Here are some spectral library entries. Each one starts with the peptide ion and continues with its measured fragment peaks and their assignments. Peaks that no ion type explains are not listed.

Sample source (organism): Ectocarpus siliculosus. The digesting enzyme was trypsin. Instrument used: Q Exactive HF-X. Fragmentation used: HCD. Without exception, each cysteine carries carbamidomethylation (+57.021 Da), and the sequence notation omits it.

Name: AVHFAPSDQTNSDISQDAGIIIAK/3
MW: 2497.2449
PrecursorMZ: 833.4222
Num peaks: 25
201.124 18 y2-NH3
218.150 39 y2
308.171 33 b3
444.318 33 y4
455.240 29 b4
526.276 78 b5
614.425 21 y6
676.795 11 b13-H2O++
677.290 20 b13-NH3++
685.461 26 y7
710.370 12 b7
800.496 38 y8
828.423 10 y16-H2O++
911.518 9 y9-NH3
928.548 22 y9
953.446 37 b9
1015.581 100 y10
1036.492 13 b10-H2O
1054.501 17 b10
1128.681 19 y11
1168.525 11 b11
1243.694 13 y12
1330.726 13 y13
1370.590 21 b13
1371.602 22 b13 isotope
Probability correct: 99%

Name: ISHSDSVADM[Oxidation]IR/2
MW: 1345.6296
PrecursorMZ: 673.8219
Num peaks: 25
110.072 81 Imm-H
173.129 11 a2
175.120 43 y1
320.172 56 b3-H2O
338.182 37 b3
371.240 9 y3-CH4SO
425.212 9 b4
435.236 15 y3
540.245 12 b5
541.764 56 y10-CH4SO++
564.761 36 y10-H2O++
573.766 100 y10++
585.279 24 y11-CH4SO++
608.272 17 y11-H2O++
617.280 60 y11++
621.300 20 y5
641.827 39 precursor-CH4SO++
664.814 25 precursor-H2O++
720.374 9 y6
743.407 16 y7-CH4SO
807.407 30 y7
858.433 22 y8-CH4SO
922.424 24 y8
945.456 43 y9-CH4SO
1009.461 59 y9
Probability correct: 99%

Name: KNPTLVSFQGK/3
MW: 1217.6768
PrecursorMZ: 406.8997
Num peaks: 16
86.097 100 Imm-L/I
101.071 26 Imm-Q
120.081 21 Imm-F
129.103 19 y1-H2O
130.086 10 y1-NH3
147.113 25 y1
187.108 23 y2-NH3
204.135 8 y2
314.183 3 y3-H2O
315.166 10 y3-NH3
332.192 4 y3
441.246 4 b4
479.267 3 y4
537.305 5 b5-NH3
554.332 9 b5
566.294 13 y5
Probability correct: 99%

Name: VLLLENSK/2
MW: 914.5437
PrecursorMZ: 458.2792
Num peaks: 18
72.082 44 Imm-V
84.045 9 Imm-E-H2O
84.082 17 Imm-K-NH3
86.097 100 Imm-L/I
87.056 4 Imm-N
102.056 11 Imm-E
129.103 37 y1-H2O
130.087 14 y1-NH3
147.113 25 y1
185.165 34 a2
213.160 17 b2
234.146 8 y2
348.190 5 y3
449.275 6 precursor-H2O++
449.771 3 precursor-NH3++
477.232 5 y4
590.315 10 y5
703.401 14 y6
Probability correct: 99%

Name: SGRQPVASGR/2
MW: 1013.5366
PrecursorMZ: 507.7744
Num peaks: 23
72.081 12 Imm-V
84.045 9 Imm-Q-NH3
101.071 12 Imm-Q
112.087 25 Imm-R-NH3
145.061 15 b2
158.092 22 y1-NH3
175.119 100 y1
215.114 13 y2-NH3
284.135 24 b3-NH3
301.162 53 b3
302.146 12 y3-NH3
319.173 9 y3
348.690 7 b7++
390.209 20 y4
412.195 10 b4-NH3
429.218 15 b4
499.263 72 precursor-NH3++
586.331 76 y6
625.341 13 b6
696.385 14 b7
697.367 17 y7-NH3
714.387 29 y7
783.400 8 b8
Probability correct: 99%